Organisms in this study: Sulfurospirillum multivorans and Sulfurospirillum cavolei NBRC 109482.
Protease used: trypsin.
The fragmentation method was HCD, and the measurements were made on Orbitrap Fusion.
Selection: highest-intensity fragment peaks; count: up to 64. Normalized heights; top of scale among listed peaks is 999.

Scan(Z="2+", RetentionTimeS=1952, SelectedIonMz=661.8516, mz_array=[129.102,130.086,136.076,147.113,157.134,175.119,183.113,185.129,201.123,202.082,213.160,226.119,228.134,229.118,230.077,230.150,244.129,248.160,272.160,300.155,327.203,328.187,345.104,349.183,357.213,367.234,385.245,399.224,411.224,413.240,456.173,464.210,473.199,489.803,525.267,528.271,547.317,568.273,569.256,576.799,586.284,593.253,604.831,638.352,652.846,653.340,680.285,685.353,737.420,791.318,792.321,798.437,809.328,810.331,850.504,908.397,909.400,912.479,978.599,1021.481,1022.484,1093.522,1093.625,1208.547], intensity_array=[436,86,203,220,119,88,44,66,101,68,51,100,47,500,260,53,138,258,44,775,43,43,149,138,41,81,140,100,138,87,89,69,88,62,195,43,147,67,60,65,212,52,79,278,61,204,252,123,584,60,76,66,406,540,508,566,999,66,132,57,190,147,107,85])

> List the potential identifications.
NDDKIVLNYTK - confident

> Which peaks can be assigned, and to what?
{"147.11": "y1+", "248.16": "y2+", "411.22": "y3+", "525.27": "y4+", "638.35": "y5+", "737.42": "y6+", "850.50": "y7+", "978.60": "y8+", "489.80": "y8++", "1093.63": "y9+", "547.32": "y9++", "604.83": "y10++", "230.08": "b2+", "345.10": "b3+", "473.20": "b4+", "586.28": "b5+", "685.35": "b6+", "798.44": "b7+", "912.48": "b8+", "129.10": "y1-H2O+", "130.09": "y1-NH3+", "230.15": "y2-H2O+", "456.17": "b4-NH3+", "568.27": "b5-H2O+", "569.26": "b5-NH3+", "202.08": "a2+", "652.85": "p-H2O++", "653.34": "p-NH3++", "213.16": "int(IV)", "228.13": "int(LN)", "244.13": "int(DK)", "327.20": "int(VLN)", "357.21": "int(DKI)", "136.08": "Y immonium"}
Looks chimeric with: LDAIVESEDSSR [z=2] - y1+ 175.12, b2+ 229.12, b3+ 300.16, y3+ 349.18, b4+ 413.24, y4+ 464.21, y5+ 593.25, y6+ 680.29, y7+ 809.33, y8+ 908.40, y9+ 1021.48